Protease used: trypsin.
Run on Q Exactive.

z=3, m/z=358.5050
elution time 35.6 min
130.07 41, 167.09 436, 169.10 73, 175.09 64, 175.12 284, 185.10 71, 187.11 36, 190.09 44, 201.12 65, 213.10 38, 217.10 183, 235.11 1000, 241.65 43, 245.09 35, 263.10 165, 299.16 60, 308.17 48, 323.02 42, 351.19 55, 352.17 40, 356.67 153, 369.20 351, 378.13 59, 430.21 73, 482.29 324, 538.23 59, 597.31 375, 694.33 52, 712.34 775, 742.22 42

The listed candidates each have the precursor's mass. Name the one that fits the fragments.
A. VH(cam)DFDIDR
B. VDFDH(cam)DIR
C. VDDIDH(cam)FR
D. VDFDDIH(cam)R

D
The matched b and y ions number 1 for A, 6 for B, 2 for C and 10 for D.

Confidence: 90%
Fragment annotation: 175.12 y1, 185.10 y2^2, 187.11 a2, 235.11 int DF-CO, 241.65 y3^2, 263.10 int DF, 299.16 y4^2, 308.17 int IH(cam), 351.19 y2-H2O, 352.17 y2-NH3, 356.67 y5^2, 369.20 y2, 378.13 int DFD, 430.21 y6^2, 482.29 y3, 538.23 int DDIH(cam), 597.31 y4, 694.33 y5-H2O, 712.34 y5